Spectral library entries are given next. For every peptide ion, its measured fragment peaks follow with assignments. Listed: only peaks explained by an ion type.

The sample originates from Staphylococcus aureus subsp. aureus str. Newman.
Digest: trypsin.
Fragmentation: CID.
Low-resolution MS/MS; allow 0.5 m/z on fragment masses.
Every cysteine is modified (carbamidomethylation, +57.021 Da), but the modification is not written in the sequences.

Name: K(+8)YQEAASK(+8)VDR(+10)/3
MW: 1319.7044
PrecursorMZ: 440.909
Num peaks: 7
185.10 91 y1
382.88 265 y7²⁺
399.35 209 y3
511.15 194 y9²⁺ or b9²⁺
539.29 115 b4-H2O
592.96 999 y10²⁺
622.53 108 y5
Confidence: near certain, 99%

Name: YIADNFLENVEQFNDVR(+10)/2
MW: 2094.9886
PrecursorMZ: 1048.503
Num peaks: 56
399.19 43 y3
463.28 26 b4
513.29 137 y4
560.32 41 b5-NH3
577.36 30 b5
660.36 377 y5
661.40 73 y5 iso1
706.36 44 b6-H2O
707.41 90 b6-NH3
708.46 28 b6-NH3 iso1
724.45 74 b6
770.47 55 y6-H2O
771.43 75 y6-NH3
788.48 419 y6
789.47 107 y6 iso1
819.55 31 b7-H2O
820.53 79 b7-NH3
837.49 53 b7
917.49 999 y7
918.56 213 y7 iso1
949.55 122 b8-NH3
999.61 29 y8-NH3
1016.56 222 y8
1017.53 65 y8 iso1
1063.61 28 b9-NH3
1113.57 35 y9-NH3
1130.63 596 y9
1131.68 272 y9 iso1
1161.66 33 b10-H2O
1162.63 171 b10-NH3
1163.64 127 b10-NH3 iso1
1179.65 253 b10
1180.78 161 b10 iso1
1241.73 62 y10-H2O
1259.67 514 y10
1260.70 189 y10 iso1
1290.75 33 b11-H2O
1291.70 53 b11-NH3
1292.63 36 b11-NH3 iso1
1308.75 97 b11
1309.77 64 b11 iso1
1372.75 345 y11
1373.76 226 y11 iso1
1436.78 116 b12
1437.82 91 b12 iso1
1519.92 91 y12
1520.87 83 y12 iso1
1583.89 41 b13
1633.92 85 y13
1634.92 73 y13 iso1
1697.89 34 b14
1748.97 58 y14
1749.87 38 y14 iso1
1812.90 44 b15
1912.10 59 b16
1913.09 43 b16 iso1
Confidence: near certain, 99%

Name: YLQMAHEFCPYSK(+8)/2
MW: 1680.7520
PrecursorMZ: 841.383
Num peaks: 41
405.28 88 y3 or b3
484.40 33 y4-H2O
502.44 361 y4
503.46 34 y4 iso1
579.41 36 a5
589.41 43 b5-H2O
607.47 84 b5
608.41 40 b5 iso1
644.41 53 y5-H2O
662.47 125 y5
703.50 250 y11²⁺
716.52 73 a6
744.52 206 b6
745.46 57 b6 iso1
760.08 215 y12²⁺
809.51 318 y6
810.52 65 y6 iso1
832.47 142 precursor-H2O²⁺
873.52 191 b7
920.56 52 y7-H2O
938.48 453 y7
939.54 56 y7 iso1
1020.68 225 b8
1021.80 31 b8 iso1
1057.66 85 y8-H2O
1075.65 999 y8
1076.69 129 y8 iso1
1146.70 447 y9
1147.76 87 y9 iso1
1152.65 43 a9
1163.65 31 b9-NH3
1180.62 576 b9
1181.69 127 b9 iso1
1277.73 321 y10
1278.75 56 y10 iso1
1388.74 59 y11-NH3
1405.88 82 y11
1440.79 157 b11
1441.86 45 b11 iso1
1509.82 36 b12-H2O
1527.88 70 b12
Confidence: near certain, 99%

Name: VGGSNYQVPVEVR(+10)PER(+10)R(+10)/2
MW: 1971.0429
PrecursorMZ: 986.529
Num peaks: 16
577.44 57 y4
770.59 130 y12-H2O²⁺
788.42 99 b8-NH3
805.48 60 b8
824.70 158 y6-H2O
842.59 149 y6
894.61 999 b16²⁺
937.09 99 y16²⁺
977.52 366 precursor-H2O²⁺
1130.56 239 b11
1395.85 160 b13
1621.95 256 b15
1623.01 63 b15 iso1
1769.93 90 b16-H2O
1788.09 740 b16
1789.16 137 b16 iso1
Confidence: near certain, 99%

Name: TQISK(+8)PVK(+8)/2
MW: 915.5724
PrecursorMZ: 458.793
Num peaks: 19
155.13 25 y1
212.12 40 b2-H2O
230.09 390 b2
343.19 83 b3
351.29 83 y3
399.52 102 y7-H2O²⁺
408.35 56 y7²⁺
430.32 64 b4
449.90 244 precursor-H2O²⁺
487.43 40 y4
556.47 45 y5-H2O
566.44 22 b5
574.47 426 y5
575.50 19 y5 iso1
669.57 76 y6-H2O
687.59 999 y6
688.58 15 y6 iso1
744.55 27 b7-H2O
762.57 98 b7
Confidence: near certain, 99%

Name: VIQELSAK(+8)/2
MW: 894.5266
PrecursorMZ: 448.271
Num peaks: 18
185.12 174 a2
213.10 150 b2
226.21 19 y2
313.21 30 y3
333.25 39 y6-H2O²⁺
341.20 57 b3
342.23 90 y6²⁺
398.80 42 y7²⁺
426.40 24 y4
470.36 18 b4
555.41 128 y5
583.40 27 b5
665.36 22 y6-H2O
666.43 33 y6-NH3
670.45 16 b6
683.45 999 y6
723.44 13 b7-H2O
796.53 28 y7
Confidence: near certain, 99%